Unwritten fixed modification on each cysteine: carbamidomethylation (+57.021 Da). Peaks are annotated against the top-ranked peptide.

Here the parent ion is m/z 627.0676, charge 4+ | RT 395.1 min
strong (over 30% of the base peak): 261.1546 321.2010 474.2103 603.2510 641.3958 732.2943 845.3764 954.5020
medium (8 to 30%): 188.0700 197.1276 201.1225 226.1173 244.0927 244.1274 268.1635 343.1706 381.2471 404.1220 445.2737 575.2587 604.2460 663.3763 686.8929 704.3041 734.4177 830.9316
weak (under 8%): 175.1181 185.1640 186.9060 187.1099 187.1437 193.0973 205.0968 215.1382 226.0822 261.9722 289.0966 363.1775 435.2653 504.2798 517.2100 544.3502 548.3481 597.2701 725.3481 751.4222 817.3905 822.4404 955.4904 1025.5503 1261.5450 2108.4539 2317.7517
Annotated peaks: 261.1546 y2 +NK; 445.2737 y4 +AL; 641.3958 y6 +PV; 321.2010 y6 2+; 686.8929 y12 2+; 830.9316 y14 2+ +CQ; 343.1706 b3 +RAD; 474.2103 b4 +M; 603.2510 b5 +E; 732.2943 b6 +E; 845.3764 b7 +L; 244.1274 y2-NH3; 575.2587 a5; 704.3041 a6; 197.1276 int(PV); 244.0927 int(QD); 268.1635 int(PVA); 289.0966 int(CQ); 381.2471 int(IPVA); 404.1220 int(CQD); 504.2798 int(LFDK)
Candidate: RADMEELCQDLFDKIPVALNK
Reliability: 99%
Could also be: none in contention
Molecular formula: C108H177N29O35S2
Theoretical neutral mass: 2504.2403 Da
Share of listed intensity explained: 71%
Cleavages seen: 9 of 20
Protein: Uncharacterized protein (TRIADDRAFT_25019, B3RXU7)
Location: 304-324
Order not shown by the fragments: R1-D3, C8-Q9, D10-I15, P16-V17, A18-L19, N20-K21

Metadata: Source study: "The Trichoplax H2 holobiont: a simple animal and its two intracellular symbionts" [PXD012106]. Sample organism: Trichoplax sp. H2. Recorded for this sample: material: whole animals. The peptides come from proteins digested with trypsin. Setup: Q Exactive, HCD.